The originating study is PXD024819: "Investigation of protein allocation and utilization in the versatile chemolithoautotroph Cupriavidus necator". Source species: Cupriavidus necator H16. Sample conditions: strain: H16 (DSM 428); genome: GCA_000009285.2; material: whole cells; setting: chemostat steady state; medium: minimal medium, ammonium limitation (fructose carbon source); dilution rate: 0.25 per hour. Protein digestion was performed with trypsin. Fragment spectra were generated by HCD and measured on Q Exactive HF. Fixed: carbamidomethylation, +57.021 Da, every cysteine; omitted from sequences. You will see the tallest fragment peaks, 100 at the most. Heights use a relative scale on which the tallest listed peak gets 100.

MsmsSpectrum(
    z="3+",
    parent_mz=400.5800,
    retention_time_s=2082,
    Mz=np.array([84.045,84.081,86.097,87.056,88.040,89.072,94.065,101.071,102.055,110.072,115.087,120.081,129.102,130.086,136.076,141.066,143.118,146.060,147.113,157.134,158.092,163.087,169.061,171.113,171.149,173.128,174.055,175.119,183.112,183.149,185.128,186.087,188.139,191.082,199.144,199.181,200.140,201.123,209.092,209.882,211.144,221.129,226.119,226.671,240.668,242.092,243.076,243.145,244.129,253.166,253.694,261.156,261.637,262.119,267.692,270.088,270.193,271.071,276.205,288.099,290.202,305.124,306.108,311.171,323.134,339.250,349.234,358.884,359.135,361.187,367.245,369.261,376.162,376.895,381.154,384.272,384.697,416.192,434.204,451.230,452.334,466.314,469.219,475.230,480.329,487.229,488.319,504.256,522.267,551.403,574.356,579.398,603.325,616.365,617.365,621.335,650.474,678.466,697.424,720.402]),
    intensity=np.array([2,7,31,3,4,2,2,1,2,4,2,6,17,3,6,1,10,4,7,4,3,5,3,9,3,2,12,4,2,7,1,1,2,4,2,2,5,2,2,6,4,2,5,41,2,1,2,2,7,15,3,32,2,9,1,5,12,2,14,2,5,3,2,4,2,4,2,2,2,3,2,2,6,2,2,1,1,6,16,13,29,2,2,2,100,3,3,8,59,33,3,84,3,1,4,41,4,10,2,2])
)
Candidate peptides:
- LRPIVVAW(kyn)NK (90%)
Mods: oxidation to kynurenine on W8; Elemental formula: C56H94N16O13; Theoretical neutral mass: 1198.7186 Da; Intensity explained: 75%; From protein: Probable extra-cytoplasmic solute receptor (H16_A0592, Q0KE31); Residues: 216-225; Species: Cupriavidus necator; Observed mass: 1198.718 Da; Residues whose order the peaks leave open: L1-R2
Peaks accounted for: 480.329 -> b4 | 579.398 -> b5 | 522.267 -> y4 | 621.335 -> y5 | 551.403 -> a5 | 261.156 -> y2 | 86.097 -> immonium L/I | 452.334 -> a4 | 129.102 -> y1-H2O | 434.204 -> y3-NH3 | 253.166 -> b2-NH3 | 451.230 -> y3 | 270.193 -> b2 | 143.118 -> int VA-CO | 678.466 -> b6 | 262.119 -> int AW(kyn) | 171.113 -> int VA | 504.256 -> y4-H2O | 183.149 -> int PI-CO | 147.113 -> y1 | 84.081 -> immonium K-NH3 | 244.129 -> y2-NH3 | 376.162 -> int AW(kyn)N | 290.202 -> b5(2+) | 226.119 -> y3(2+) | 650.474 -> a6 | 311.171 -> y5(2+) | 339.250 -> a3 | 211.144 -> int PI | 175.119 -> b3-H2O(2+) | 171.149 -> int VV-CO | 130.086 -> y1-NH3 | 87.056 -> immonium N | 361.187 -> int VAW(kyn) | 305.124 -> int W(kyn)N | 720.402 -> y6 | 243.145 -> y2-H2O | 367.245 -> b3 | 475.230 -> int VAW(kyn)N | 199.144 -> int VV | 261.637 -> y4(2+) | 466.314 -> int RPIV | 349.234 -> b3-H2O | 240.668 -> b4(2+)